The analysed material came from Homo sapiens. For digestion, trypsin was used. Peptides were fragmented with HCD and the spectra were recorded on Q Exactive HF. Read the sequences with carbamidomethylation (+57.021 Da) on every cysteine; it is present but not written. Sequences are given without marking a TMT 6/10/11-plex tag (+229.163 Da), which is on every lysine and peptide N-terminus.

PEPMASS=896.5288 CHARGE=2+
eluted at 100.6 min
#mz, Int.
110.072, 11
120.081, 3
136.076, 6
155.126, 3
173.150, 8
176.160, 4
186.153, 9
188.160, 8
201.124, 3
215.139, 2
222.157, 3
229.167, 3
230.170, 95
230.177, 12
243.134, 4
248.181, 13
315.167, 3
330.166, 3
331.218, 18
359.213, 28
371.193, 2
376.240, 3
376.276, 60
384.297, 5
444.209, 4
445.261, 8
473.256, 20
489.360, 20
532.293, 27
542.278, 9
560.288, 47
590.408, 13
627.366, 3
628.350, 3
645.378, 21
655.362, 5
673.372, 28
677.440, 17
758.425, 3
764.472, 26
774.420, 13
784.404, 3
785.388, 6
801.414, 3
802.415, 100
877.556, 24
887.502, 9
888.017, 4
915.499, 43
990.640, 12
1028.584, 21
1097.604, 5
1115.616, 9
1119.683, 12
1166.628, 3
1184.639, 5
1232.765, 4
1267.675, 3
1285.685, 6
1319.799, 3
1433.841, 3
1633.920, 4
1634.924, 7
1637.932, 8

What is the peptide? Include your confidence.
ENSIEILSSTIK
Confidence: confident, 99%

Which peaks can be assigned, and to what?
- 201.124: int(SI)
- 215.139: int(TI)
- 230.170: tag ion
- 243.134: int(IE)
- 315.167: int(NSI)
- 330.166: int(SIE)
- 331.218: a1
- 359.213: b1
- 376.276: y1
- 444.209: int(NSIE)
- 445.261: a2
- 473.256: b2
- 489.360: y2
- 532.293: a3
- 542.278: b3-H2O
- 560.288: b3
- 590.408: y3
- 645.378: a4
- 655.362: b4-H2O
- 673.372: b4
- 677.440: y4
- 764.472: y5
- 774.420: a5
- 784.404: b5-H2O
- 785.388: b5-NH3
- 802.415: b5
- 877.556: y6
- 887.502: a6
- 888.017: precursor-NH3²⁺
- 915.499: b6
- 990.640: y7
- 1028.584: b7
- 1097.604: b8-H2O
- 1115.616: b8
- 1119.683: y8
- 1184.639: b9-H2O
- 1232.765: y9
- 1285.685: b10-H2O
- 1319.799: y10
- 1433.841: y11

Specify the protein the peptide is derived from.
CXXC motif containing zinc binding protein (CZIB, Q9NWV4), residues 73 to 84.

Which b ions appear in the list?
b1, b2, b3, b4, b5, b6, b7 and b8.

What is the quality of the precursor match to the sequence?
Theoretical m/z = 896.5270, thus error = +2.0 ppm.

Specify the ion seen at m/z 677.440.
m/z 677.440 is due to y4, that is, the last 4 residues (STIK), charge 1+.